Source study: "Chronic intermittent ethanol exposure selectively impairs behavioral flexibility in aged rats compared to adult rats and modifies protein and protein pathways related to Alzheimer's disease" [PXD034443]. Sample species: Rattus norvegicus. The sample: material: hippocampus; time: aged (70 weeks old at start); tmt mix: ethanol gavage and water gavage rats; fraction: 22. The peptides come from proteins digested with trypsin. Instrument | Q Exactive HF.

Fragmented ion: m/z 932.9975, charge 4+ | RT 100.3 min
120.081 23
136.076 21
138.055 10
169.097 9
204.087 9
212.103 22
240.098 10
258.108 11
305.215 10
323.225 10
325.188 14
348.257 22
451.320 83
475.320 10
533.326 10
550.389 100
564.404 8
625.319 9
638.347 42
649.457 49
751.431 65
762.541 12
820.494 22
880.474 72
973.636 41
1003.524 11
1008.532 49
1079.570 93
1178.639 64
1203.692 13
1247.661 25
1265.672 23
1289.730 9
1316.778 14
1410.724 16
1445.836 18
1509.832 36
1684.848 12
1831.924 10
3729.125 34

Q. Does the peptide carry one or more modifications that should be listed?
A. Yes. Modification(s): a TMTpro tag on the N-terminus and a TMTpro tag on K28.

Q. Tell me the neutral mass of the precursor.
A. That works out to 3727.961 Da: (m/z − 1.00728) × 4.

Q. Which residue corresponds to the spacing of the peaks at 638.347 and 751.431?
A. Taking the difference yields 113.084, in agreement with leucine or isoleucine (L/I), residue mass 113.084.

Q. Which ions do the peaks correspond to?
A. 451.320: y1, 550.389: y2, 649.457: y3, 762.541: y4, 973.636: y6, 1203.692: y8, 1316.778: y9, 638.347: b3, 751.431: b4, 880.474: b5, 1008.532: b6, 1079.570: b7, 1178.639: b8, 1265.672: b9, 1684.848: b12, 1831.924: b13, 1247.661: b9-H2O, 1410.724: b10-H2O, 169.097: PA internal, 212.103: NP internal, 240.098: EQ-H2O internal, 258.108: EQ internal, 325.188: PNL internal, 625.319: PAIIDD internal, 120.081: imm(F), 136.076: imm(Y), 305.215: cleaved tag

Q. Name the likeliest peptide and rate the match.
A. (tmtpro)-DAFLEQAVSYQQFADNPAIIDDPNLVVK(tmtpro) - 0.99

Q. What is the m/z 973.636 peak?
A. The peak at m/z 973.636 is y6: the last 6 residues (PNLVVK), charge 1+.

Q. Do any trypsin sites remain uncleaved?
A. Missed cleavages: none.